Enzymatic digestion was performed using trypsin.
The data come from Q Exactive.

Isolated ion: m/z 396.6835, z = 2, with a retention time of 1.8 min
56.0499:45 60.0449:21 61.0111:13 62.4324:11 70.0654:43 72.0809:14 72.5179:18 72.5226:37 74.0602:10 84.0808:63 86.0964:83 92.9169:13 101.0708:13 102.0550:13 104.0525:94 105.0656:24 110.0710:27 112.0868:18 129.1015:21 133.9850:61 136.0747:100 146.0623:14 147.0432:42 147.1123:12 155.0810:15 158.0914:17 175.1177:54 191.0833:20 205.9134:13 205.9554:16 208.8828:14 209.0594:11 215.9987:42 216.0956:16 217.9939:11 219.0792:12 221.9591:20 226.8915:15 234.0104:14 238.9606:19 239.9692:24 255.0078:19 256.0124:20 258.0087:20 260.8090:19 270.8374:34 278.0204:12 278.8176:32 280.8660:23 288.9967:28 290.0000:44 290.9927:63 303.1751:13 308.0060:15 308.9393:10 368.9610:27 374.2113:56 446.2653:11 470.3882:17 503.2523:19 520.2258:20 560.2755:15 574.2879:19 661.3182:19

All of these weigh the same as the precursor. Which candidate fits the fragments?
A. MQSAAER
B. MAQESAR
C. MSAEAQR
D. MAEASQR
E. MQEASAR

Answer: C, MSAEAQR.

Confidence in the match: secure, 99%
Peak identities:
- y1, 175.12
- y2, 303.18
- y3, 374.21
- y4, 503.25
- y5, 574.29
- y6, 661.32
- b2, 219.08
- y1-NH3, 158.09
- a2, 191.08
- imm S, 60.04
- imm Q, 101.07
- imm E, 102.06
- imm M, 104.05
- imm R-NH3, 112.09